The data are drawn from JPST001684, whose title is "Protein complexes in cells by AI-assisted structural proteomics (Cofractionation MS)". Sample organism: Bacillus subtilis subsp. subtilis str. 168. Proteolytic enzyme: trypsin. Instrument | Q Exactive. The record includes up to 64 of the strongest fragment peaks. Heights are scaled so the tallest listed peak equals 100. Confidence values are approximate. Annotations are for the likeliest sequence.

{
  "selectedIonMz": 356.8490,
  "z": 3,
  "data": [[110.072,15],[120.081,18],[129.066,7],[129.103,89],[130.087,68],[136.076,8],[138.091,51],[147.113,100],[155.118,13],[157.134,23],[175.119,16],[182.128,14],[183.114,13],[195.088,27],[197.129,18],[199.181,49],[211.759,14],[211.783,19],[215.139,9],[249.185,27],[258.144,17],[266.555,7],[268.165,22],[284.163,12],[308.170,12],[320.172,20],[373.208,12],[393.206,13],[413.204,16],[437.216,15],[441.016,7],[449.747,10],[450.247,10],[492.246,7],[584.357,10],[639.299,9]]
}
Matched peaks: 147.113 is y1 | 129.103 is y1-H2O | 130.087 is y1-NH3 | 195.088 is b2 | 258.144 is y2-H2O | 110.072 is imm(H) | 437.216 is b4 | 308.170 is b3
Candidate sequences:
#1 GHLEINEEK - 0.95
Modifications: none | Chemical formula: C45H73N13O17 | Theoretical neutral mass: 1067.5247 Da | Error: +0.4 ppm | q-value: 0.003 | Source protein: Flagellar hook-associated protein 2 (fliD, P39738) | Neutral mass: 1067.525 Da | Order not shown by the fragments: G1-H2, I5-E8